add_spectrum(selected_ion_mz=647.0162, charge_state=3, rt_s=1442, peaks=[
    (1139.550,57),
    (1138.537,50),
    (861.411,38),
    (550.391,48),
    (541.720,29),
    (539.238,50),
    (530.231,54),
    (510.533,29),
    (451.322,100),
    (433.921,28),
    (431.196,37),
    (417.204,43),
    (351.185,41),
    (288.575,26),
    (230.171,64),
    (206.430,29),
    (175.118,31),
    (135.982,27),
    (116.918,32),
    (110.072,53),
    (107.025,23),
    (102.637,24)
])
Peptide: [+304.2071]-DSHGC[+57.0215]SEVNVVK[+304.2071], 0.90
PTMs: a TMTpro tag on the N-terminus, carbamidomethylation on C5 and a TMTpro tag on K12
Chemical formula: C69[13C]14H137N19[15N]4O27S
Monoisotopic mass: 1938.0126 Da
Error: +7.3 ppm
Intensity explained: 42%
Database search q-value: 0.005
Protein match: AN1-type zinc finger protein 1 (Zfand1, Q8BFR6)
Measured neutral mass: 1938.027 Da
Marked peaks: {"imm. H": 110.072, "b4²⁺": 351.185, "b5²⁺": 431.196, "y1": 451.322, "b7-H2O²⁺": 530.231, "b7²⁺": 539.238, "y2": 550.391}

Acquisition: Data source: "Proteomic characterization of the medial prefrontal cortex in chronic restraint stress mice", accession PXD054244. The sample analysed here came from Mus musculus. Sample conditions: material: medial prefrontal cortex. The protease used was trypsin. The mass spectrometer was Orbitrap Fusion Lumos.